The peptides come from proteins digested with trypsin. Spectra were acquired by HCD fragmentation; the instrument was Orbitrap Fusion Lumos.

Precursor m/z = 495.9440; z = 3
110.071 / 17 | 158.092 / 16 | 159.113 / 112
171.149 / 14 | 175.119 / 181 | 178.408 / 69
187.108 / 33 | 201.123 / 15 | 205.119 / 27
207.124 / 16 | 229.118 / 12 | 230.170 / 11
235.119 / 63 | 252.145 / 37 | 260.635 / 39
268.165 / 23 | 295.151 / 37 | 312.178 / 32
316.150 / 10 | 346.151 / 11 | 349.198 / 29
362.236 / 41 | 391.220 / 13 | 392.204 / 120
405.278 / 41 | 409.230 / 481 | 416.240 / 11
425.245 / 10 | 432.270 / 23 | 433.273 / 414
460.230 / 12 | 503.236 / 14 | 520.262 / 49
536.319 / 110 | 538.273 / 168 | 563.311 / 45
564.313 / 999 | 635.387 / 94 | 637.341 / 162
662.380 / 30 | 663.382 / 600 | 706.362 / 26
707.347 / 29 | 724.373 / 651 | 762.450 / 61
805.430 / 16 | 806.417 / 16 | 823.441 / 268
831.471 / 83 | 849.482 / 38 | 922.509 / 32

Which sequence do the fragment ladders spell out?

The precursor appears at m/z 495.9440 with charge 3+; its neutral mass is 1484.810 Da.

With water plus a proton (19.018) as the starting point, the y ladder from the C-terminus reads:
y1 175.119: +156.101 = R
y2 312.178: +137.059 = H
y3 409.230: +97.052 = P
y4 538.273: +129.043 = E
y5 637.341: +99.068 = V
y6 724.373: +87.032 = S
y7 823.441: +99.068 = V
y8 922.509: +99.068 = V
What remains between the final y ion and the whole peptide (MH+)? 563.31 = possibly C(+57.02) + V, or M + Q, after taking off the terminal +304.21

b ladder (N-terminus first), start = proton (1.007):
b1 362.236: +361.229 = G with the terminal +304.21
b2 433.273: +71.037 = A
b3 564.313: +131.040 = M
b4 663.382: +99.069 = V
b5 762.450: +99.068 = V
b6 849.482: +87.032 = S

The spectrum is assigned to [TMTpro]-GAMVVSVEPHR, calculated mass 1484.809 Da.

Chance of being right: 99%
Peaks accounted for: 564.313 [b3], 724.373 [y6], 663.382 [b4], 409.230 [y3], 433.273 [b2], 823.441 [y7], 175.119 [y1], 538.273 [y4], 637.341 [y5], 392.204 [y3-NH3], 159.113 [internal VS-CO], 536.319 [a3], 635.387 [a4], 831.471 [b6-H2O], 235.119 [internal PH], 762.450 [b5], 520.262 [y4-H2O], 405.278 [a2], 362.236 [b1], 260.635 [y4-H2O++], 849.482 [b6], 295.151 [y2-NH3], 187.108 [internal VS], 312.178 [y2], 922.509 [y8], 707.347 [y6-NH3], 205.119 [y3++], 706.362 [y6-H2O], 110.071 [imm(H)], 805.430 [y7-H2O], 806.417 [y7-NH3], 207.124 [internal PH-CO], 158.092 [y1-NH3], 201.123 [internal VE-CO], 391.220 [y3-H2O], 229.118 [internal VE], 316.150 [internal SVE]